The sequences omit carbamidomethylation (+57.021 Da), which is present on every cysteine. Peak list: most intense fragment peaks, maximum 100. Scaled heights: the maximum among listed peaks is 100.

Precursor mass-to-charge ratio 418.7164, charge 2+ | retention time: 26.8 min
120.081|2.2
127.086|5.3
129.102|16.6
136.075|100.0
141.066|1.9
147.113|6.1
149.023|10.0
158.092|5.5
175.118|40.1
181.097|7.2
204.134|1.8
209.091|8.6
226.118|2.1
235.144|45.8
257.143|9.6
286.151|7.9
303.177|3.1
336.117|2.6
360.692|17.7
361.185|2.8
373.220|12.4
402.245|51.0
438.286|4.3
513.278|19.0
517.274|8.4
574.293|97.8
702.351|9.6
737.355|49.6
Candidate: VYGDVQR
Probability: 99%
Modifications: none
Molecular formula: C36H57N11O12
Calculated monoisotopic mass: 835.4188 Da
Intensity explained: 75%
Bond coverage: 6 of 6
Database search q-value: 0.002
Measured neutral mass: 835.418 Da
Specificity: one end was not made by the enzyme
Stretches of unproven order: none
Fragment ions:
Y immonium: 136.075
y1-NH3: 158.092
y1: 175.118
a2: 235.144
y2-NH3: 286.151
y2: 303.177
internal YGD: 336.117
y3: 402.245
y4: 517.274
y5: 574.293
y6: 737.355

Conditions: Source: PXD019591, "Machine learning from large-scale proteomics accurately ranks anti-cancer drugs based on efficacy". Organism: Homo sapiens. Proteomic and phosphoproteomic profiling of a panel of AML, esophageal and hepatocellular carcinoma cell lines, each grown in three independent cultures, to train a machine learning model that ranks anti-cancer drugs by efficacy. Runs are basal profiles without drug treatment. The sample: material: cancer cell line. Protease: trypsin. Instrument = Q Exactive Plus.